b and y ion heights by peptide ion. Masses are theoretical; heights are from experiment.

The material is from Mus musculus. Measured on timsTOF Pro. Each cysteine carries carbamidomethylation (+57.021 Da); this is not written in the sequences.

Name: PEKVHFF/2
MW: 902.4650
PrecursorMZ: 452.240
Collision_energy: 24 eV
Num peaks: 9
313.155 23 y2
355.198 80 b3
450.214 51 y3
454.266 64 b4
549.282 51 y4
591.325 21 b5
677.377 21 y5
738.393 42 b6
806.420 100 y6

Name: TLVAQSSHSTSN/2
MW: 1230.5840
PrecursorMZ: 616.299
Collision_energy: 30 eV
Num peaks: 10
314.207 50 b3
385.245 100 b4
545.231 21 y5
632.263 46 y6
719.295 18 y7
847.354 18 y8
918.391 32 y9
1012.506 33 b10
1017.460 7 y10
1099.538 18 b11

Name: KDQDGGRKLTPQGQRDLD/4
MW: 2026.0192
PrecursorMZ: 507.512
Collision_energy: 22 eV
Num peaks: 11
464.728 51 y8++
487.215 9 b4
518.257 54 y4
550.296 61 b10++
598.823 48 b11++
646.315 73 y5
662.852 92 b12++
703.337 100 y6
828.427 46 y15++
831.396 38 y7
928.448 23 y8

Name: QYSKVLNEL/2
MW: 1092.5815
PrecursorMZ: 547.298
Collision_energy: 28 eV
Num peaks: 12
375.187 35 y3
379.161 35 b3
488.271 8 y4
507.256 13 b4
587.340 28 y5
606.325 67 b5
715.435 34 y6
719.409 40 b6
802.467 100 y7
833.452 39 b7
962.494 18 b8
965.530 23 y8

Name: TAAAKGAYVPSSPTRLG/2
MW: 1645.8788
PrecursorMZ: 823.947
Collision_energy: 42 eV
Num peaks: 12
443.261 29 b5
500.283 71 b6
543.325 49 y5
571.320 77 b7
717.389 70 y7
734.383 46 b8
814.442 100 y8
833.452 97 b9
913.510 54 y9
930.504 23 b10
1076.573 91 y10
1104.568 58 b12

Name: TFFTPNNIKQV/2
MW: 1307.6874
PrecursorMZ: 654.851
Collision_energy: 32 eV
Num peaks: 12
374.240 100 y3
396.192 35 b3
487.324 69 y4
497.239 53 b4
601.367 12 y5
708.335 55 b6
715.410 99 y6
812.462 91 y7
913.510 13 y8
935.462 97 b8
1060.579 71 y9
1063.557 67 b9

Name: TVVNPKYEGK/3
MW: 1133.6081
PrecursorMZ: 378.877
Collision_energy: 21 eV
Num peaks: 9
361.198 37 y6++
418.219 53 y7++
467.753 29 y8++
496.240 38 y4
517.287 30 y9++
624.335 24 y5
721.388 100 y6
802.446 33 b7
835.431 25 y7